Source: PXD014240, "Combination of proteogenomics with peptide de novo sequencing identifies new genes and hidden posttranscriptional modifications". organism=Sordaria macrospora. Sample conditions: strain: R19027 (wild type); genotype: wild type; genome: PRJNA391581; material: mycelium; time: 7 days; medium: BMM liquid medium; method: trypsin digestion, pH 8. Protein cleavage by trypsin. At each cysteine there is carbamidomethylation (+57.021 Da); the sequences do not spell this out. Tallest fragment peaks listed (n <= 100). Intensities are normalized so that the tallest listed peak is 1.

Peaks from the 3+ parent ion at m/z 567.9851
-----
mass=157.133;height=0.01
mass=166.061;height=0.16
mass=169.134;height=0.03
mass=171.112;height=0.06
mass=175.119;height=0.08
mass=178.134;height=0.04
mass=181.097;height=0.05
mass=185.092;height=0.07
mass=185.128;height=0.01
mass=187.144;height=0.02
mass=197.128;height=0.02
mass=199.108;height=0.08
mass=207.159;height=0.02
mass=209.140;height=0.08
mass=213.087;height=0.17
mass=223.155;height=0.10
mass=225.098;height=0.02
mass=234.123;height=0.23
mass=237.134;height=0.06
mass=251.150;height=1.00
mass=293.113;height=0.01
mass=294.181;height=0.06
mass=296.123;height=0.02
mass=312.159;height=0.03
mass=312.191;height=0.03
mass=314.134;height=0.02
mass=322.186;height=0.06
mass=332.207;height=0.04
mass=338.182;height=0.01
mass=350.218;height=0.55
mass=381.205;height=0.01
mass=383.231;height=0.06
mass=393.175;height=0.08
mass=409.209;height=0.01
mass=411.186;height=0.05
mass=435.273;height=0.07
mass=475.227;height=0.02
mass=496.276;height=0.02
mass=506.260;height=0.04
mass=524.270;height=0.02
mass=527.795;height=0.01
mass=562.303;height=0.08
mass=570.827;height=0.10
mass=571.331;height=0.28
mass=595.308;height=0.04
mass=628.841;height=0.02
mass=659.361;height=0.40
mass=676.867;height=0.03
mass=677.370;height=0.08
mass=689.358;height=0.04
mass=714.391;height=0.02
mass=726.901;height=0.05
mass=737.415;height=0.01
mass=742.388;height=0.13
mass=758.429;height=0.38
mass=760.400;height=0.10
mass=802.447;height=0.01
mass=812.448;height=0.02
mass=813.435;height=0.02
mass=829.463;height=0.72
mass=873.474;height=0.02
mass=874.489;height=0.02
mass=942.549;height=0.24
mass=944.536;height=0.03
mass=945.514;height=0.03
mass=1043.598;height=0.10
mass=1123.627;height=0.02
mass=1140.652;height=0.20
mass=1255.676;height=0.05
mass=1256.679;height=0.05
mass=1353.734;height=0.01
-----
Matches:
#1 LHVPDPTIAVSHLFR | almost certain, 99%
Molecular formula: C79H124N22O20; Monoisotopic mass: 1700.9362 Da; Mass error: -1.6 ppm; Intensity explained: 75%; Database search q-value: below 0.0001; Protein's organism: Sordaria macrospora; Precursor neutral mass: 1700.933 Da; Stretches of unproven order: L1-H2, P6-T7, S11-H12
Peak annotations: b2 251.150; y7 829.463; b3 350.218; y6 758.429; y8 942.549; y10 1140.652; int(PD) 213.087; b7-H2O 742.388; a2 223.155; b10 1043.598; b7 760.400; y10^2 570.827; y1 175.119; int(PT) 199.108; int(HV-CO) 209.140; b5 562.303; y3 435.273; int(PD-CO) 185.092; int(HV) 237.134; y2 322.186; int(PTI-H2O) 294.181; int(PTIA) 383.231; int(AV) 171.112; y11 M+1 1256.679; int(PT-H2O) 181.097; y11 1255.676; int(PDPT) 411.186; b3-H2O 332.207; int(PDPTIA) 595.308; int(PTI) 312.191; y12^2 676.867; int(VP-CO) 169.134; int(DPT-H2O) 296.123; int(PDPTI) 524.270; b8 873.474; int(SH) 225.098; int(VP) 197.128; y7-NH3 812.448; y10-NH3 1123.627; int(DPT) 314.134; int(SHL) 338.182; int(IA-CO) 157.133; int(VPDP) 409.209; int(IA) 185.128